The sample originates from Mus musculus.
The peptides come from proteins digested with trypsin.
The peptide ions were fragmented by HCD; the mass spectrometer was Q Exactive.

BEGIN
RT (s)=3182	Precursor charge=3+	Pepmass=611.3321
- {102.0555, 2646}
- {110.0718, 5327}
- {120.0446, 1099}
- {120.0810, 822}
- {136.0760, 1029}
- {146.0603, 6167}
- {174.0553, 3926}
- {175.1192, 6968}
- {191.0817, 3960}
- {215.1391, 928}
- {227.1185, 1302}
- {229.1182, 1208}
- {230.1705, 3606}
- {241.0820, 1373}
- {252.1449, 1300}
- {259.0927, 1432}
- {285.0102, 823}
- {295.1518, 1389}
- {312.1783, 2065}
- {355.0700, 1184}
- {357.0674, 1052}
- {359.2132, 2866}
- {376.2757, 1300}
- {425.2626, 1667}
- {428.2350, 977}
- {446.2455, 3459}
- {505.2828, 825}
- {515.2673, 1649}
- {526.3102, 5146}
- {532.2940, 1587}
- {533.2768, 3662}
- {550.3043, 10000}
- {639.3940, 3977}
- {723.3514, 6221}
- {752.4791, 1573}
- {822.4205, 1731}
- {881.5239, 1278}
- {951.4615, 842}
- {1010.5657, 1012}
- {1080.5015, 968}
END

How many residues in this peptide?
13 residues long.

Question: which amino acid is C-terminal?
That is arginine (R).

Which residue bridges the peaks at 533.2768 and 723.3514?
gap=190.0746; residue=tryptophan (W) with oxidation to kynurenine; residue mass=190.0742

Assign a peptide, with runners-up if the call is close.
(tmt)-ESSW(kyn)VEELLTLHR
Confidence: fairly high
Runners-up: nothing close

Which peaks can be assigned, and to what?
Imm-E	102.0555
Imm-H	110.0718
y1	175.1192
internal LT	215.1391
internal VE	229.1182
cleaved tag	230.1705
internal EE-18	241.0820
internal EE	259.0927
y2-17	295.1518
y2	312.1783
b1	359.2132
y3	425.2626
b2-18	428.2350
b2	446.2455
a3	505.2828
b3-18	515.2673
y4	526.3102
b3	533.2768
y5	639.3940
b4	723.3514
y6	752.4791
b5	822.4205
y7	881.5239
b6	951.4615
y8	1010.5657
b7	1080.5015

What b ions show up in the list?
b1, b2, b3, b4, b5, b6 and b7.

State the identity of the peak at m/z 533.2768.
Ion b3 is the peak at m/z 533.2768: the first 3 residues (ESS), charge 1+.